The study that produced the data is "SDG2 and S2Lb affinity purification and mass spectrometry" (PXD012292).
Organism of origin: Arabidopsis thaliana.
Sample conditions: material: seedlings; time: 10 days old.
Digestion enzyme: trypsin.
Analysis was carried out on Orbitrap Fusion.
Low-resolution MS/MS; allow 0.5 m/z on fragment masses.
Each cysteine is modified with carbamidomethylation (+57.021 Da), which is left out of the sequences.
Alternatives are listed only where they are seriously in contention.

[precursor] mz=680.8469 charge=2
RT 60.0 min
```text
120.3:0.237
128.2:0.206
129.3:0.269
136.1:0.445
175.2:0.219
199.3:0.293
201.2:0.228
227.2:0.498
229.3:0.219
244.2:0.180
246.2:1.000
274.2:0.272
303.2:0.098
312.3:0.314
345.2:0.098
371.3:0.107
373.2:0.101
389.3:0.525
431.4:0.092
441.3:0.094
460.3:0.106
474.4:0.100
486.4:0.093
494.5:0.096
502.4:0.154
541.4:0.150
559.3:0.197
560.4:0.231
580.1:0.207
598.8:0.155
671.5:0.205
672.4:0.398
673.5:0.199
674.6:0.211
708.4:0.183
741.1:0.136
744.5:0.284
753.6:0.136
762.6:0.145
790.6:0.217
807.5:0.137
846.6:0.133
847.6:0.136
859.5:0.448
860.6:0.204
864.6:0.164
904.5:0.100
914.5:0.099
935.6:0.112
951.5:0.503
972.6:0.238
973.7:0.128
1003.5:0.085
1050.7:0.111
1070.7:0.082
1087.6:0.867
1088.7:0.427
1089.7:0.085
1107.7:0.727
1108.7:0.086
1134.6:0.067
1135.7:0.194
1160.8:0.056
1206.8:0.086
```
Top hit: CIDLDANGIITR
How sure: 99%
Mods: only the fixed ones
Elemental formula: C56H97N17O20S
Calculated mass: 1359.6816 Da
Precursor error: -1.8 ppm
Explained intensity: 38%
Backbone bonds with an ion: 8 of 11
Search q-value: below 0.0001
Ion assignments:
```text
120.3:0.237 "unknown"
128.2:0.206 "unknown"
129.3:0.269 "unknown"
136.1:0.445 "unknown"
175.2:0.219 "y1"
199.3:0.293 "unknown"
201.2:0.228 "unknown"
227.2:0.498 "unknown"
229.3:0.219 "unknown"
244.2:0.180 "unknown"
246.2:1.000 "a2"
274.2:0.272 "b2"
303.2:0.098 "unknown"
312.3:0.314 "unknown"
345.2:0.098 "unknown"
371.3:0.107 "y3-H2O or b3-H2O"
373.2:0.101 "unknown"
389.3:0.525 "y3"
431.4:0.092 "unknown"
441.3:0.094 "unknown"
460.3:0.106 "unknown"
474.4:0.100 "a4"
486.4:0.093 "unknown"
494.5:0.096 "unknown"
502.4:0.154 "y4 or b4"
541.4:0.150 "y5-H2O"
559.3:0.197 "y5"
560.4:0.231 "unknown"
580.1:0.207 "unknown"
598.8:0.155 "unknown"
671.5:0.205 "unknown"
672.4:0.398 "unknown"
673.5:0.199 "y6"
674.6:0.211 "unknown"
708.4:0.183 "unknown"
741.1:0.136 "unknown"
744.5:0.284 "y7"
753.6:0.136 "unknown"
762.6:0.145 "unknown"
790.6:0.217 "unknown"
807.5:0.137 "unknown"
846.6:0.133 "unknown"
847.6:0.136 "unknown"
859.5:0.448 "y8"
860.6:0.204 "y8 M+1"
864.6:0.164 "unknown"
904.5:0.100 "unknown"
914.5:0.099 "unknown"
935.6:0.112 "unknown"
951.5:0.503 "unknown"
972.6:0.238 "y9"
973.7:0.128 "y9 M+1"
1003.5:0.085 "unknown"
1050.7:0.111 "unknown"
1070.7:0.082 "unknown"
1087.6:0.867 "y10"
1088.7:0.427 "y10 M+1"
1089.7:0.085 "unknown"
1107.7:0.727 "unknown"
1108.7:0.086 "unknown"
1134.6:0.067 "unknown"
1135.7:0.194 "unknown"
1160.8:0.056 "unknown"
1206.8:0.086 "unknown"
```